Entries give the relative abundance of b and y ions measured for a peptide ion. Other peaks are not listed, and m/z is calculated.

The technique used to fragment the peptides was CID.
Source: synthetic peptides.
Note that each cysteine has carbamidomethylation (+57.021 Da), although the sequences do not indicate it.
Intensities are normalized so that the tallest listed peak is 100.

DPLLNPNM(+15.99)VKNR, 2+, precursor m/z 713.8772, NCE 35
326.171	8	b3
417.257	1	y3
437.732	1	y7++
439.255	6	b4
494.753	4	y8++
551.295	6	y9++
553.298	6	b5
607.837	3	y10++
656.364	100	y11++
874.456	21	y7
988.499	19	y8
1101.583	4	y9

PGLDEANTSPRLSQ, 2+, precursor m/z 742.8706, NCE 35
268.166	8	b3
347.193	1	y3
383.193	59	b4
451.738	1	y8++
487.257	1	y9++
503.294	6	y4
512.235	15	b5
551.778	2	y10++
569.778	10	b11++
583.272	20	b6
600.346	100	y5
609.291	2	y11++
626.320	19	b12++
665.833	3	y12++
669.836	35	b13++
687.378	80	y6
694.344	4	y13++
697.315	14	b7
788.426	50	y7
798.363	9	b8
885.395	18	b9
902.469	69	y8
973.506	62	y9
982.448	2	b10
1102.549	58	y10
1138.549	5	b11
1217.576	25	y11
1251.633	4	b12
1330.660	6	y12
1338.665	6	b13
1387.681	6	y13

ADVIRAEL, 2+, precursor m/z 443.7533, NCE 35
132.102	14	y1
187.071	25	b2
261.145	3	y2
286.140	37	b3
313.685	6	b6++
332.182	9	y3
350.721	54	y6++
378.206	45	b7++
399.224	21	b4
408.235	5	y7++
488.283	65	y4
555.325	17	b5
601.367	100	y5
626.362	13	b6
700.435	67	y6
755.405	91	b7
815.462	4	y7

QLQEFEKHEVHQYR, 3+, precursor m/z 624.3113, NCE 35
242.150	5	b2
302.154	13	y4++
338.182	7	y2
351.688	29	y5++
370.208	2	b3
416.209	12	y6++
466.241	24	y3
484.738	64	y7++
499.251	2	b4
548.786	84	y8++
585.283	11	b9++
603.300	55	y4
613.307	71	y9++
634.817	5	b10++
646.320	1	b5
686.841	80	y10++
702.368	36	y5
703.347	20	b11++
751.363	72	y11++
767.376	1	b12++
775.362	5	b6
815.392	100	y12++
831.411	24	y6
848.908	5	b13++
871.934	6	y13++
903.457	2	b7
968.470	12	y7